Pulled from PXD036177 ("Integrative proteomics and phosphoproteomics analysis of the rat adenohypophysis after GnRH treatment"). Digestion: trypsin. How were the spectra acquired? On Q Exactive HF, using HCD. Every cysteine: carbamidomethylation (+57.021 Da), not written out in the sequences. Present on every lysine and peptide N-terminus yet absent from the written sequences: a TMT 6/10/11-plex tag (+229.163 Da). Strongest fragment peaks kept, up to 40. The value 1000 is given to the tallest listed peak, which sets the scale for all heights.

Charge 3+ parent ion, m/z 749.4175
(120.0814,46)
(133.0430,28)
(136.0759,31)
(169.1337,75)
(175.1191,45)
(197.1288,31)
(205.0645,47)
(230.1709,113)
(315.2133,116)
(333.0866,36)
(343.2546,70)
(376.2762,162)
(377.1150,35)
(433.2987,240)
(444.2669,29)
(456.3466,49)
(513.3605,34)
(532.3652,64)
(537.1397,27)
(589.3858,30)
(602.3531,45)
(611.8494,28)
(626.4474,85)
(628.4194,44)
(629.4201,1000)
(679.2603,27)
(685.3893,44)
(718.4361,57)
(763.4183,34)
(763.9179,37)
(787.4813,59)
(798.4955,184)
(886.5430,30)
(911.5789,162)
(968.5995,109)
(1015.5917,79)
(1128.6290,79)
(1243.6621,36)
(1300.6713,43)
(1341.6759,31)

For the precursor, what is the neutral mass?
That works out to 2245.231 Da: (m/z − 1.00728) × 3.

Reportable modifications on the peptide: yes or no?
Affirmative: deamidation on N10 and oxidation on M12.

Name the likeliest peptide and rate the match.
ILGLGDLGCN[+0.9840]GM[+15.9949]GIPVGK (0.98)

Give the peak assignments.
imm C(cam) at 133.0430, internal PV-28 at 169.1337, internal PV at 197.1288, internal GM[+15.9949] at 205.0645, tag ion at 230.1709, y4^2 at 315.2133, internal GCN[+0.9840] at 333.0866, b1 at 343.2546, y1 at 376.2762, internal N[+0.9840]GM[+15.9949]G at 377.1150, y2 at 433.2987, b3 at 513.3605, y3 at 532.3652, b4 at 626.4474, y4 at 629.4201, b6 at 798.4955, b7 at 911.5789, b8 at 968.5995, b9 at 1128.6290, b10 at 1243.6621, b11 at 1300.6713